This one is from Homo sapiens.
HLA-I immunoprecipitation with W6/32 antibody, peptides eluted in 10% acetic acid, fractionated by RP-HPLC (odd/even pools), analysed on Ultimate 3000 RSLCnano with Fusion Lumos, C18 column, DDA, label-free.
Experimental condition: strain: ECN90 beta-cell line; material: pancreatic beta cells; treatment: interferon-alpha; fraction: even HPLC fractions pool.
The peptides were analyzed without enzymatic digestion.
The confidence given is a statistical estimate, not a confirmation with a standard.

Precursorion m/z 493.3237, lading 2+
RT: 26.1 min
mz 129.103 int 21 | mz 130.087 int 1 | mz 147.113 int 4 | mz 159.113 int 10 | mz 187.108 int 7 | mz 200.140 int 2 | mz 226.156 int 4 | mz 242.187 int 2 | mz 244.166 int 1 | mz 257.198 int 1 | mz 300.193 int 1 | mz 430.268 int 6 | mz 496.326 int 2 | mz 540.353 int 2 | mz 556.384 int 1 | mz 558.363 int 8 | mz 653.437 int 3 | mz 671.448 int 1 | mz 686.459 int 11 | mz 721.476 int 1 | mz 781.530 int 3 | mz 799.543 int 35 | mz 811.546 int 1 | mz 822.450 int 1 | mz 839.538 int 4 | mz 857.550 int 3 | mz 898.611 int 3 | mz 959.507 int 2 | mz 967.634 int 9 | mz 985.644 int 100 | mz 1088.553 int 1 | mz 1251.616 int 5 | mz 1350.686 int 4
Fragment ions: 147.113 (y1); 430.268 (y4); 558.363 (y5); 686.459 (y6); 799.543 (y7); 898.611 (y8); 187.108 (b2); 300.193 (b3); 556.384 (b5); 653.437 (b6); 839.538 (b8); 129.103 (y1-H2O); 130.087 (y1-NH3); 540.353 (y5-H2O); 781.530 (y7-H2O); 159.113 (a2); 811.546 (a8); 985.644 (precursor)
ID: SVLKKPSVK, probability 99%
Modifications: none; Chemical formula: C45H84N12O12; Calculated monoisotopic mass: 984.6332 Da; Mass error: -0.3 ppm; Backbone bonds with an ion: 7 of 8; From protein: Cell division cycle-associated protein 2 (CDCA2, Q69YH5); Neutral mass: 984.633 Da